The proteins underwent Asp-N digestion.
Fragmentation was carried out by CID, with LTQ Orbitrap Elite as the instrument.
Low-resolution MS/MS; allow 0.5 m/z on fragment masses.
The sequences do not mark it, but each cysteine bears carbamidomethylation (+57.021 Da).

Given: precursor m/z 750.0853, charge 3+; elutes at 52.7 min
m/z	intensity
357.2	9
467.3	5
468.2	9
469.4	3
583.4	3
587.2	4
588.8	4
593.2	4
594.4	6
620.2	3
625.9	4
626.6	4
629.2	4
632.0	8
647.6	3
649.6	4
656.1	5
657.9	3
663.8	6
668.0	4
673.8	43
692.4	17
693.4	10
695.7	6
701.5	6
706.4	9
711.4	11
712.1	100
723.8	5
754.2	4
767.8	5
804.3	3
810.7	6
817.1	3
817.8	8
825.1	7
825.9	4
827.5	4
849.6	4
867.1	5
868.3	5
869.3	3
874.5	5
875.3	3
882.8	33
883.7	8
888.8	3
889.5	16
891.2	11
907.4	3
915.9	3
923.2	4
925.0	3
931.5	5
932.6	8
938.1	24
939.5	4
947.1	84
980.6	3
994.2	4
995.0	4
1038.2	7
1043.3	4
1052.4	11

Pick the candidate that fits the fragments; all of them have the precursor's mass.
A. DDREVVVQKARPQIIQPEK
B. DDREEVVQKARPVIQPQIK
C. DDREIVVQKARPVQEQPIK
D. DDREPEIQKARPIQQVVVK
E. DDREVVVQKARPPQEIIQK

C, DDREIVVQKARPVQEQPIK. Series b and y, matched ions: 7 for A, 7 for B, 16 for C, 3 for D and 6 for E.

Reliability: 99%
Peak identities:
673.8 y17^3
882.8 b15^2
711.4 y12^2
357.2 y3
468.2 y4-NH3
817.8 b14^2
867.1 y15^2
629.2 b5
827.5 b7
469.4 y4-NH3 iso1